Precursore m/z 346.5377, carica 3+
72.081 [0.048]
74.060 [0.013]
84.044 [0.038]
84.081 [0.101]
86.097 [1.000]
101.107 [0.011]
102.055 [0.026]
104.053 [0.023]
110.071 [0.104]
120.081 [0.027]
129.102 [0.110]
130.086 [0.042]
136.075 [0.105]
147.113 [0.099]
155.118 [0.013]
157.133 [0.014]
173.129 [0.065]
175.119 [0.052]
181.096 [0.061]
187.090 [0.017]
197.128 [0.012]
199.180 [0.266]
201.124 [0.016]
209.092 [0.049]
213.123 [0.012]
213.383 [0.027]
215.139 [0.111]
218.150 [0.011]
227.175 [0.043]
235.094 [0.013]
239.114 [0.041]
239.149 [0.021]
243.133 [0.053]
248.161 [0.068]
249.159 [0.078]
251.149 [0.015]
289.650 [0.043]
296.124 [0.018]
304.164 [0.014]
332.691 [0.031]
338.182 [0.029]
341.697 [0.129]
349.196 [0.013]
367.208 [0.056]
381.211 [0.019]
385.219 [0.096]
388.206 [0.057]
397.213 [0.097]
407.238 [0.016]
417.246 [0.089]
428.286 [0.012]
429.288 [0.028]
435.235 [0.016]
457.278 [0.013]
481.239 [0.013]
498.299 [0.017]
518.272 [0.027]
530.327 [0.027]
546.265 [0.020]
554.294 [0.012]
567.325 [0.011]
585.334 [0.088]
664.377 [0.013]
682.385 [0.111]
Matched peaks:
- y1+, 147.11
- y1++, 74.06
- y2+, 248.16
- y3+, 385.22
- y4+, 498.30
- y5+, 585.33
- y6+, 682.39
- y6++, 341.70
- b2+, 227.18
- y1-H2O+, 129.10
- y1-NH3+, 130.09
- y3-H2O+, 367.21
- y5-H2O+, 567.33
- y6-H2O+, 664.38
- y6-H2O++, 332.69
- y7-H2O++, 397.21
- a2+, 199.18
- internal-SI-CO, 173.13
- internal-SI, 201.12
- internal-IE-CO, 215.14
- internal-HT, 239.11
- internal-IE, 243.13
- internal-IH, 251.15
- internal-SIH, 338.18
- internal-PSIH, 435.24
- imm. E-H2O, 84.04
- imm. K-NH3, 84.08
- imm. L/I, 86.10
- imm. K, 101.11
- imm. E, 102.06
- imm. H, 110.07
Best hit: LIEPSIHTK [99%]
Modified residues: none | Molecular formula: C47H80N12O14 | Cleavages seen: 7 of 8 | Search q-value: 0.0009 | Order not shown by the fragments: none

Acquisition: Species sampled: Maribacter sp. MAR_2009_72. Conditions of this sample: strain: MAR_2009_72 (DSM 29384); material: cells; medium: HaHa_100V with 0.3 g/L casamino acids; treatment: galactose; dose: 2 g/L; time: harvest at OD600 0.25. The proteins underwent trypsin digestion. These are HCD spectra acquired on Q Exactive HF.